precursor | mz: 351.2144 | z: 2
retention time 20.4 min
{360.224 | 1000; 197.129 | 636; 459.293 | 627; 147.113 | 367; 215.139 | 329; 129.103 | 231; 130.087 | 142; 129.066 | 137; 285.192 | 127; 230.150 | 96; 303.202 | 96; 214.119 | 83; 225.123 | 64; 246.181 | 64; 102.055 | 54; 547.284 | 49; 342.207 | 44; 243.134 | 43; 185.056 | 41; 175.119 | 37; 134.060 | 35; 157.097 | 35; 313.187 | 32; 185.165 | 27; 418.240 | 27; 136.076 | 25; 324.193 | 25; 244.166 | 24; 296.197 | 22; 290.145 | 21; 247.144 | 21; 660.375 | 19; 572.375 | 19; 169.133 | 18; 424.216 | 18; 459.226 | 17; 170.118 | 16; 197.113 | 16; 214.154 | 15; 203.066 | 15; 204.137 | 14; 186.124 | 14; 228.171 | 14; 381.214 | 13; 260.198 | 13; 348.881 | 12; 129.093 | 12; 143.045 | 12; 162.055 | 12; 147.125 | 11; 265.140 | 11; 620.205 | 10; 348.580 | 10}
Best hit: EIVGGVK
Match confidence: confident, 99%
Also possible: none found
Modifications: none; Precursor error: +3.3 ppm; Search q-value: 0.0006; Precursor neutral mass: 700.414 Da; Order not fixed by the main ion series: none
Annotation:
a1 102.055
y1-H2O 129.103
y1-NH3 130.087
y1 147.113
internal-VG 157.097
internal-VGG 214.119
a2 215.139
b2-H2O 225.123
y2-H2O 228.171
y5 2+ 230.150
b2 243.134
y2 246.181
y3-H2O 285.192
y3 303.202
internal-VGGV 313.187
b3-H2O 324.193
y4 360.224
b4-H2O 381.214
y5 459.293
y6 572.375

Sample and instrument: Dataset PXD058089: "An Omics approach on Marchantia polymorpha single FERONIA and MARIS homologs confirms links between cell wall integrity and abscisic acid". Origin (species): Marchantia polymorpha. Recorded for this sample: run type: fraction series; material: thallus with rhizoids; pooled conditions: Tak-1, Tak-2, Mpfer-1, Mpmri-1; extract: strong cation exchange fractionation; fraction: SCX fraction 5. Proteolysis was carried out with trypsin. Which instrument and fragmentation? Q Exactive Plus and HCD.